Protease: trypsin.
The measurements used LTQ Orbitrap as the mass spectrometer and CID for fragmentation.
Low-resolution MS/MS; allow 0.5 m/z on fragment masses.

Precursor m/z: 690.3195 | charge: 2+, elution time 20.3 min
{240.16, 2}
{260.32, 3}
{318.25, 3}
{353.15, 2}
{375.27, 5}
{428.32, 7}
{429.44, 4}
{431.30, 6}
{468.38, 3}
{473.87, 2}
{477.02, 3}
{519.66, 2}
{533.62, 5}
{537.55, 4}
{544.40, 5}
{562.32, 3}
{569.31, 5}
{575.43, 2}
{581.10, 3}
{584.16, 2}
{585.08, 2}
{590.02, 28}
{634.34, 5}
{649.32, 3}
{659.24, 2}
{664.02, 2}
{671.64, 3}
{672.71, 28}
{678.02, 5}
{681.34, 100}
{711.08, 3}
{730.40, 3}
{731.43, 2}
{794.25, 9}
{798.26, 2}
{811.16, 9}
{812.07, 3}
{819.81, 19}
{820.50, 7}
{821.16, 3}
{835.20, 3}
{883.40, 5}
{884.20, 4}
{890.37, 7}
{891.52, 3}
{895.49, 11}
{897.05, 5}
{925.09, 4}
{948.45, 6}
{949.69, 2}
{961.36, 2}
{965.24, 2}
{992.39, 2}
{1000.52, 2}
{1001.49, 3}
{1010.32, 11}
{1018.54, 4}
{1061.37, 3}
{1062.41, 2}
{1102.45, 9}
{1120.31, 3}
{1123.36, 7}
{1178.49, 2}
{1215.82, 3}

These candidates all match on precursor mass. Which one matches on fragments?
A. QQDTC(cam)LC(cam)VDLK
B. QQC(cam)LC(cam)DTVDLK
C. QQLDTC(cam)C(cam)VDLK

Best fit: C

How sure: 99%
Peak assignments: prec-H2O++ at 681.34; y8 at 1010.32; y7 at 895.49; b9-H2O at 1102.45; y6 at 794.25; y9 at 1123.36; y3 at 375.27; b5-NH3 at 569.31; y5 at 634.34; y9++ at 562.32; y2 at 260.32; b9 at 1120.31; b3-NH3 at 353.15; y8-H2O at 992.39